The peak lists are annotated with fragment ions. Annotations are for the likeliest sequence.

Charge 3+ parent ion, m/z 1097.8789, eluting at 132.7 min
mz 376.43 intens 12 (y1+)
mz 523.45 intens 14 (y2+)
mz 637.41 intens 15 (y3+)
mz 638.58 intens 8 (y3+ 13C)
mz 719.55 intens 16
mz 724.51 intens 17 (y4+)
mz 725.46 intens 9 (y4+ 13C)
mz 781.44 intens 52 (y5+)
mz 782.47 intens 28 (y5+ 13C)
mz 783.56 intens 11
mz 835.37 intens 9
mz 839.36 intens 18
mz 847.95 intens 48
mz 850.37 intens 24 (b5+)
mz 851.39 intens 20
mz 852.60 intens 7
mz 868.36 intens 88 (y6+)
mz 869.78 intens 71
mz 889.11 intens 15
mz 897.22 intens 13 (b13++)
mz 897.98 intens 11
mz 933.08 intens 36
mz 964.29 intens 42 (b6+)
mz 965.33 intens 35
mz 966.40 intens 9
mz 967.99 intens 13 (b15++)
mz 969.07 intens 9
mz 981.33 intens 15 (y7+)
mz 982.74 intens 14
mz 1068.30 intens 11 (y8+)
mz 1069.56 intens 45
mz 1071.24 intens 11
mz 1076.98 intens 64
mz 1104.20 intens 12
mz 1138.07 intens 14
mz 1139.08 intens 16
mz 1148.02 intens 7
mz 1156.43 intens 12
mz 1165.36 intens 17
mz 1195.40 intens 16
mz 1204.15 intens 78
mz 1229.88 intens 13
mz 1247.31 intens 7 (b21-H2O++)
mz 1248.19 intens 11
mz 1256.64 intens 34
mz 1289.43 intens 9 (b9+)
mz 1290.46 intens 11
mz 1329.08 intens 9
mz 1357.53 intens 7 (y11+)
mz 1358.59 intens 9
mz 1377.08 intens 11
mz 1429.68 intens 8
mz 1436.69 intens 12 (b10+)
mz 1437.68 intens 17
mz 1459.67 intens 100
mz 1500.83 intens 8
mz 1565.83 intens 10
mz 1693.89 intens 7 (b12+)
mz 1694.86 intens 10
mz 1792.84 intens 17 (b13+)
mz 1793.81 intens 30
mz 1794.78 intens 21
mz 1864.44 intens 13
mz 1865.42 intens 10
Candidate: (+229.16)-LYTNENPNNFQEVAADSSSISGSNFK(+229.16) 0.99
Formula: C137[13C]8H221N35[15N]2O50
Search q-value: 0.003
Protein: Pancreatic triacylglycerol lipase (PNLIP, P16233)
Position in protein: 57-82
Taxon: Homo sapiens
Measured neutral mass: 3290.615 Da
Specificity: one end was not made by the enzyme

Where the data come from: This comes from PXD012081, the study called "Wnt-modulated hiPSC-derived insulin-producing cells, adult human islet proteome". The sample derives from Homo sapiens. The sample: run type: fraction series; material: hiPSC-derived pancreatic endocrine cells and adult pancreatic islets (mixed in TMT pool); extract: basic pH reversed-phase peptide fraction. Proteins were subjected to digestion with trypsin. The instrument was Orbitrap Fusion, and the fragmentation method was CID. The fragment scans are low resolution (about ±0.5 m/z).